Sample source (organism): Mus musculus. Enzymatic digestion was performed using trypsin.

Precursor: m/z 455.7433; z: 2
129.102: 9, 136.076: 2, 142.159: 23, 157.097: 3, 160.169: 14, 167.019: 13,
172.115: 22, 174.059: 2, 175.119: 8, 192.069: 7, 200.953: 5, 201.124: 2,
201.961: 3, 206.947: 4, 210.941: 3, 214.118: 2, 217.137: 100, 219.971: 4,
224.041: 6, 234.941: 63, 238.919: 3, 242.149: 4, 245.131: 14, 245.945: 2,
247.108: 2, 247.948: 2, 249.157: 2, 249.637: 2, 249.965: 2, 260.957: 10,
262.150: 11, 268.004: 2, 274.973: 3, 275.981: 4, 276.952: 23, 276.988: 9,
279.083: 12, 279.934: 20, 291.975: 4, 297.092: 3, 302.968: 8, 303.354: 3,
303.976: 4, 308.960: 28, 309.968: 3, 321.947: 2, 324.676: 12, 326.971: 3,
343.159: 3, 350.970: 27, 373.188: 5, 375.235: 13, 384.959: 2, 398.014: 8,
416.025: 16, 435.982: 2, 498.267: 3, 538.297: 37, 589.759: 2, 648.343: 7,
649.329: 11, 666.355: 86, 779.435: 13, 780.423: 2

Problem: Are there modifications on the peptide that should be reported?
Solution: No.

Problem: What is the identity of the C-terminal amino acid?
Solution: R = arginine.

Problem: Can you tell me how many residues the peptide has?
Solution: Residue count: 7.

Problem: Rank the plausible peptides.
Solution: MIQYLSR, confident, 99%

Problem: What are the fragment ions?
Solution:
217.137  a2+
666.355  y5+
538.297  y4+
245.131  b2+
779.435  y6+
375.235  y3+
324.676  y5-H2O++
649.329  b5+
262.150  y2+
175.119  y1+
648.343  y5-H2O+
373.188  b3+
242.149  int IQ
136.076  imm Y
201.124  int LS

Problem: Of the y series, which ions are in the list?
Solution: y1, y2, y3, y4, y5 and y6.

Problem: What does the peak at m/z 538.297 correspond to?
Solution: Ion y4+ is the peak at m/z 538.297: the last 4 residues (YLSR), charge 1+.

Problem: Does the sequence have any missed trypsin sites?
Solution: No missed sites.